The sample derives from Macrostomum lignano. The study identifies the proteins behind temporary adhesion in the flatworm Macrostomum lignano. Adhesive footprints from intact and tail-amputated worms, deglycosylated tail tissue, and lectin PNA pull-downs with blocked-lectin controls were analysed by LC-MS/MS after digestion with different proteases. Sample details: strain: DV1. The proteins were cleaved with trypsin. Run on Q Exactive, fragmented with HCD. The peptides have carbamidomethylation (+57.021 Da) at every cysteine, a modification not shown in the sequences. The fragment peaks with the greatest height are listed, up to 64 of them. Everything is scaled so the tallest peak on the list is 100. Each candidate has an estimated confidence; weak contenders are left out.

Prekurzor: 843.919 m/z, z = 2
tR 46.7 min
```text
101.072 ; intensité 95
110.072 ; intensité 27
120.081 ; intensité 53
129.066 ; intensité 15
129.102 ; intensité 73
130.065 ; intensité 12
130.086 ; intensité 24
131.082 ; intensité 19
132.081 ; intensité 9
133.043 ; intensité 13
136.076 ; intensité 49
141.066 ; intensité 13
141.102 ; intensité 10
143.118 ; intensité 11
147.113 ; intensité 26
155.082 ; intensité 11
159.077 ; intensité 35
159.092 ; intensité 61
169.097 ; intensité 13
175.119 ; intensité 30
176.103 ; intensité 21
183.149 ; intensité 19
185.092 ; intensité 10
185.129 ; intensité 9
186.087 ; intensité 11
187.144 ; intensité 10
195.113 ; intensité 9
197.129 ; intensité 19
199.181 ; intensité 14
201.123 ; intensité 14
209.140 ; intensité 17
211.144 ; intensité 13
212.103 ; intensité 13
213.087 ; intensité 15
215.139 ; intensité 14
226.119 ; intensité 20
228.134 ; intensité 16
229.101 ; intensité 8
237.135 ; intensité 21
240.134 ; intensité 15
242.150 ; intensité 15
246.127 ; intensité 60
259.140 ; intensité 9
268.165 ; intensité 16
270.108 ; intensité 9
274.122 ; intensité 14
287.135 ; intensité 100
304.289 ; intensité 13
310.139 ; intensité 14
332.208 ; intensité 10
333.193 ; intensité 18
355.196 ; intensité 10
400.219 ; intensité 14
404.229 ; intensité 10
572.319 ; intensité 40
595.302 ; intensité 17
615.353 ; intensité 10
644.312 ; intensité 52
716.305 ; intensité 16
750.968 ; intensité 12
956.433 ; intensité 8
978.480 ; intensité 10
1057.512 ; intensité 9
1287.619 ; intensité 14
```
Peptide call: TGQLPPDGFMAPAAWK (very strong, 99%)
PTMs: none
Monoisotopic mass: 1685.8236 Da
Explained intensity: 51%
Bond coverage: 8 of 15
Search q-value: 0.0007
Neutral mass: 1685.823 Da
Order not fixed by the main ion series: T1-G2, P5-D7, G8-A11, P12-A13
Ion assignments: immonium Q at 101.072, immonium F at 120.081, y1-H2O at 129.102, y1-NH3 at 130.086, a2 at 131.082, b2-H2O at 141.066, y1 at 147.113, b2 at 159.077, immonium W at 159.092, int. APA at 240.134, a3 at 259.140, b3-NH3 at 270.108, b3 at 287.135, int. PPD at 310.139, y2 at 333.193, b4 at 400.219, y3 at 404.229, y5 at 572.319, y12²⁺ at 644.312, y9 at 978.480, y12 at 1287.619